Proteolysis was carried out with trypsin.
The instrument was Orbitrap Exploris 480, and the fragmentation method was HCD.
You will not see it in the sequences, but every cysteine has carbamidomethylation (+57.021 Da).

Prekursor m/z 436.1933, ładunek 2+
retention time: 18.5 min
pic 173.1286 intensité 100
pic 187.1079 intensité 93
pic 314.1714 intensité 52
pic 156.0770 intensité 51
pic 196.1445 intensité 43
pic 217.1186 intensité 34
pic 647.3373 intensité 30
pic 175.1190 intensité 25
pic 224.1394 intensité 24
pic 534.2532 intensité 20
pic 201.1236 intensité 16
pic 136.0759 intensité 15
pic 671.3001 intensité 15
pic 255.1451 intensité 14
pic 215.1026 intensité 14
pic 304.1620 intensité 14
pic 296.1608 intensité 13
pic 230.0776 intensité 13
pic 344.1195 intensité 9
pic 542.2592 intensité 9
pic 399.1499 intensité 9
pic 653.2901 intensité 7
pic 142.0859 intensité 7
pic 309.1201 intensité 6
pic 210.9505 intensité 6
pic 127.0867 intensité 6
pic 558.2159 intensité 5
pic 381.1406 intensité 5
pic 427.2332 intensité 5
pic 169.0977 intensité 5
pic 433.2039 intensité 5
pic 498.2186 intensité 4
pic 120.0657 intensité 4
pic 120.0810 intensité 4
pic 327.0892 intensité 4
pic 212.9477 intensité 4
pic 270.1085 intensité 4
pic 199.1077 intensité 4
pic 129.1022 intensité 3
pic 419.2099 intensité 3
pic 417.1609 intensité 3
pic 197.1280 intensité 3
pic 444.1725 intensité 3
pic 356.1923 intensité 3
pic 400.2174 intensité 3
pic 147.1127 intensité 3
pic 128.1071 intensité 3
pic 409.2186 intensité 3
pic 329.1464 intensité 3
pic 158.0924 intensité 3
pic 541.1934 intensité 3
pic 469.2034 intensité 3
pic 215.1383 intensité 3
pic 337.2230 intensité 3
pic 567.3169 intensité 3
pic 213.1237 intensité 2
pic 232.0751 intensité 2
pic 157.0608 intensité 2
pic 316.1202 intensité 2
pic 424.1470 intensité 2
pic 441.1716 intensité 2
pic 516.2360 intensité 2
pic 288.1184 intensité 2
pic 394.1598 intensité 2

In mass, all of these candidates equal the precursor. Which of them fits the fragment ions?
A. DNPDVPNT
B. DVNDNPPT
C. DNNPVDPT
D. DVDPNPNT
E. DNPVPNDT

DVNDNPPT, labeled B. Ion types: b and y; matched: 2 for A, 7 for B, 5 for C, 3 for D and 2 for E.

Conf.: 0.99
Fragment assignments: {"y1": 120.07, "a2": 187.11, "y2-H2O": 199.11, "b2": 215.10, "y2": 217.12, "y3-H2O": 296.16, "y3": 314.17, "b3": 329.15, "internal NDN": 344.12, "internal NDNP": 441.17, "b4": 444.17, "b5-NH3": 541.19, "b5": 558.22}